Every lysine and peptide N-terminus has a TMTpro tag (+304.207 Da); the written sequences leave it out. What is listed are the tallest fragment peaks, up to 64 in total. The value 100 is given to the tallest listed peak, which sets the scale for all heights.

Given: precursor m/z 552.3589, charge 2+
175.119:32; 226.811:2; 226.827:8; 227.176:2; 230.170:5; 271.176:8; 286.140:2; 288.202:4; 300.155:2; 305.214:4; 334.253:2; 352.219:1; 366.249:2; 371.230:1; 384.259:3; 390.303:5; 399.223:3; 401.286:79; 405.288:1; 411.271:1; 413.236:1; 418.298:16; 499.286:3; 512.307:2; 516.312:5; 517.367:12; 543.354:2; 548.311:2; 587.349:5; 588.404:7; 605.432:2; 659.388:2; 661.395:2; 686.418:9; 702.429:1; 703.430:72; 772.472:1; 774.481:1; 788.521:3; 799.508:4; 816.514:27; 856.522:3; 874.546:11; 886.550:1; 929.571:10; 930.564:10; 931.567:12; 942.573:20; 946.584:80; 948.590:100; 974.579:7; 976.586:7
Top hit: LVADLIR (prob. 0.99)
Precursor mass error: -0.2 ppm
Bonds covered: 6 of 6
Observed mass: 1102.703 Da
Residues whose order the peaks leave open: none
Assigned peaks: 175.119 = y1; 288.202 = y2; 401.286 = y3; 516.312 = y4; 587.349 = y5; 686.418 = y6; 418.298 = b1; 517.367 = b2; 588.404 = b3; 703.430 = b4; 816.514 = b5; 271.176 = y2-NH3; 384.259 = y3-NH3; 499.286 = y4-NH3; 390.303 = a1; 788.521 = a5; 543.354 = p-H2O 2+; 227.176 = int LI; 286.140 = int VAD; 300.155 = int ADL; 399.223 = int VADL; 413.236 = int ADLI; 305.214 = intact tag

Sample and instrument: Digestion: trypsin. Which instrument? Orbitrap Fusion Lumos.